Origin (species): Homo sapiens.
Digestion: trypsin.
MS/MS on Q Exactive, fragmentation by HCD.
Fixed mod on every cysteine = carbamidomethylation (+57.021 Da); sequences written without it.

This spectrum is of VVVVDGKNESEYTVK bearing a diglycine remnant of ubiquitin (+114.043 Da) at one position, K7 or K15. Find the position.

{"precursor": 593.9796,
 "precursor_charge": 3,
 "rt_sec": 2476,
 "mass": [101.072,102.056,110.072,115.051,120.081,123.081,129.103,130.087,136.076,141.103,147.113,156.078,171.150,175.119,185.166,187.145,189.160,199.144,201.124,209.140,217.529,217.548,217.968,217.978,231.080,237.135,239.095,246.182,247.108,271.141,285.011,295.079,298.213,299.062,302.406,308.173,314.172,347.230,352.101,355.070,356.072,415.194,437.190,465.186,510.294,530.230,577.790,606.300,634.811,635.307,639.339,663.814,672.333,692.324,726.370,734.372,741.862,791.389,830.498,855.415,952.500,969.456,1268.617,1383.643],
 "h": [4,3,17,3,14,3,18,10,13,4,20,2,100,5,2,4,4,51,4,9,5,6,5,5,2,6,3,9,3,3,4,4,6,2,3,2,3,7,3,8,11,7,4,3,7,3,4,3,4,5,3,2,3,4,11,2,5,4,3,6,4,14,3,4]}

Putting the modification on K7 matches y1 at 147.113, y2 at 246.182 and y6 at 726.370; putting it on K15 does not. site: K7 | peptide: VVVVDGK(+114.04)NESEYTVK.

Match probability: 0.99
Annotated peaks: 102.056 (E immonium) | 129.103 (y1-18) | 130.087 (y1-17) | 136.076 (Y immonium) | 147.113 (y1) | 171.150 (a2) | 199.144 (b2) | 201.124 (int(TV)) | 246.182 (y2) | 298.213 (b3) | 314.172 (int(VVD)) | 347.230 (y3) | 415.194 (int(DGK(+114.04))) | 510.294 (y4) | 606.300 (y9^2+) | 634.811 (y10^2+) | 635.307 (y10^2+ iso1) | 639.339 (y5) | 692.324 (y11^2+) | 726.370 (y6) | 741.862 (y12^2+) | 791.389 (y13^2+) | 855.415 (y7) | 969.456 (y8) | 1268.617 (y10) | 1383.643 (y11)